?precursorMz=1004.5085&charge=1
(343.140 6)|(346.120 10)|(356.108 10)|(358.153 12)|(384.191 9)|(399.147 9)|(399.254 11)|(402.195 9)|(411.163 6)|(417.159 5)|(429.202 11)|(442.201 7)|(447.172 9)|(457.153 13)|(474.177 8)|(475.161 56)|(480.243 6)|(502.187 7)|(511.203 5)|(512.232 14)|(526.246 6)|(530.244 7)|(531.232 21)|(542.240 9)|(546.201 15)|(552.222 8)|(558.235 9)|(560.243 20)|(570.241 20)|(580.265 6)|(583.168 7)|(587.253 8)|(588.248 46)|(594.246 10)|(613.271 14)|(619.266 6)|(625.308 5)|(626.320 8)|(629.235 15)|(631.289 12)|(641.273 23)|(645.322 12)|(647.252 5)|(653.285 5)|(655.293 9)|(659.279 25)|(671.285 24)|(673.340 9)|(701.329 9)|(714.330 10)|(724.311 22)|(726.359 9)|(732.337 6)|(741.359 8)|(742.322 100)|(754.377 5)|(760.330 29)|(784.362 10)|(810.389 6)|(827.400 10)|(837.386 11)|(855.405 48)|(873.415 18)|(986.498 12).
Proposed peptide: TEDEIATIL - 99%
PTMs: none; Molecular formula: C43H73N9O18; Calculated monoisotopic mass: 1003.5074 Da; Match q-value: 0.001; Protein match: Serine/threonine-protein kinase 4 (STK4, Q13043); Location: 122-130; Protein's organism: Homo sapiens
Identified fragments: b_3 346.120, int DEI 358.153, y_4-H2O 399.254, a_4 447.172, b_4-H2O 457.153, b_4 475.161, a_5 560.243, b_5-H2O 570.241, b_5 588.248, a_6 631.289, b_6-H2O 641.273, b_6 659.279, a_7 732.337, b_7-H2O 742.322, b_7 760.330, b_8-H2O 855.405, b_8 873.415, precursor-H2O 986.498

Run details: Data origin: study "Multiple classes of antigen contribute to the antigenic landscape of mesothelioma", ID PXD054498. The sample material stems from Homo sapiens. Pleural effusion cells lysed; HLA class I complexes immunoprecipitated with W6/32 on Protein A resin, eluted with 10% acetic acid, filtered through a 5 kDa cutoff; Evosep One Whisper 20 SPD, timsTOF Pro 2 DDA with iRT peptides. Sample conditions: material: pleural effusion cells; clinical group: epithelioid malignant pleural mesothelioma; extract: HLA class I peptides (W6/32 immunoprecipitation). Protease digestion: not performed. Data acquired on Bruker Daltonics timsTOF series.